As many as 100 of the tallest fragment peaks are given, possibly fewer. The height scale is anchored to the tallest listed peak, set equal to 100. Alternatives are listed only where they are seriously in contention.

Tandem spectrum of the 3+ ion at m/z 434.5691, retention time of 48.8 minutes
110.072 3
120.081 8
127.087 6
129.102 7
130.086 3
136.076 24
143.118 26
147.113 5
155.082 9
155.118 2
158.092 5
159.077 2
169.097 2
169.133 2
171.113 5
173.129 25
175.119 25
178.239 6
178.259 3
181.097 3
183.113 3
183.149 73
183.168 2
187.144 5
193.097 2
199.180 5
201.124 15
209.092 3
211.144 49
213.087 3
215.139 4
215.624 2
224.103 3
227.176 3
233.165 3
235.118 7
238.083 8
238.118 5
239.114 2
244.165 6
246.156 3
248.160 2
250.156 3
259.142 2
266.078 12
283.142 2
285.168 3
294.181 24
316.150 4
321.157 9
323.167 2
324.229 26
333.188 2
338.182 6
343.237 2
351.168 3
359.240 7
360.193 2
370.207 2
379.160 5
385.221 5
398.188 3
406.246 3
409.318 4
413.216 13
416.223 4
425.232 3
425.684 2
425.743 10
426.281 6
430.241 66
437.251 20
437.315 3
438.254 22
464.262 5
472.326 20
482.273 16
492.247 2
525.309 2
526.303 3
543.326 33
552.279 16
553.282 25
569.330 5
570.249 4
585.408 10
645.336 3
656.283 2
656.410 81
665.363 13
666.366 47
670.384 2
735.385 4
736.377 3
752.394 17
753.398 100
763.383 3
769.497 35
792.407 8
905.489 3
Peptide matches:
- GIEPIFYPHTK, probability 90%
Mods: none
Chemical formula: C63H92N14O16
Monoisotopic mass: 1300.6816 Da
Share of listed intensity explained: 11%
Source protein: DUF4020 domain-containing protein (Moth_0643, Q2RKR8)
Species: Moorella thermoacetica
Observed mass: 1300.685 Da
Peak annotations: 110.072 (H immonium) | 120.081 (F immonium) | 129.102 (y1-H2O) | 130.086 (y1-NH3) | 136.076 (Y immonium) | 143.118 (a2) | 147.113 (y1) | 171.113 (b2) | 248.160 (y2) | 385.221 (y3) | 464.262 (y4-H2O) | 482.273 (y4) | 645.336 (y5) | 792.407 (y6) | 905.489 (y7)
Looks chimeric with: ISLDVYR, charge 2, m/z 433.24; its peaks: 175.119 (y1) | 201.124 (b2) | 338.182 (y2) | 437.251 (y3) | 552.279 (y4) | 665.363 (y5) | 752.394 (y6)

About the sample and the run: Sample: Moorella thermoacetica ATCC 39073. Conditions of this sample: strain: ATCC 39073. The proteins had been digested by trypsin. Instrument and fragmentation method: Orbitrap Fusion Lumos, HCD.